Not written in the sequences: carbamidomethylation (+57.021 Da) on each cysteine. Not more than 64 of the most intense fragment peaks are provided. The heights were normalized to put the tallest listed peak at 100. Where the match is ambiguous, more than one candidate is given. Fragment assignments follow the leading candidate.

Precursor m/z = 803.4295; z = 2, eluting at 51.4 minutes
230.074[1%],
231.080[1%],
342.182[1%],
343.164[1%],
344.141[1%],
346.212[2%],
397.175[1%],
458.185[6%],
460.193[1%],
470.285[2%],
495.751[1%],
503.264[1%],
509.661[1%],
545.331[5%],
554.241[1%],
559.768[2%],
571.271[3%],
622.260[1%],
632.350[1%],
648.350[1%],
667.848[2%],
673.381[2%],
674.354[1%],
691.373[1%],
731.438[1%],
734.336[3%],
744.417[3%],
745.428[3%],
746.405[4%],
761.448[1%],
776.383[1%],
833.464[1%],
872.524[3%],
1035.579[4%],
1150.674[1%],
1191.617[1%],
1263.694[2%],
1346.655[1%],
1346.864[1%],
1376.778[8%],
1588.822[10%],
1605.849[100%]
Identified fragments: y5 (545.33), y6 (673.38), y7 (744.42), y8 (872.52), y9 (1035.58), y11 (1263.69), y11^2 (632.35), y12 (1376.78), y13^2 (746.41), b2 (230.07), b3 (343.16), b4 (458.19), b5 (571.27), b6 (734.34), b10^2 (559.77), b12 (1346.66), b5-NH3 (554.24), precursor (1605.85)
Potential peptides:
1. NDIDLYKAQGVELK: 0.99
PTMs: none | Monoisotopic mass: 1604.8410 Da | Explained intensity: 79% | Cleavages seen: 11 of 13 | Observed mass: 1604.844 Da

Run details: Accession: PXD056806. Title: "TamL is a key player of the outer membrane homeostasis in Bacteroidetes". Taxon: Flavobacterium johnsoniae. Recorded for this sample: medium: CYE medium. Protein cleavage by trypsin. Run on timsTOF Pro.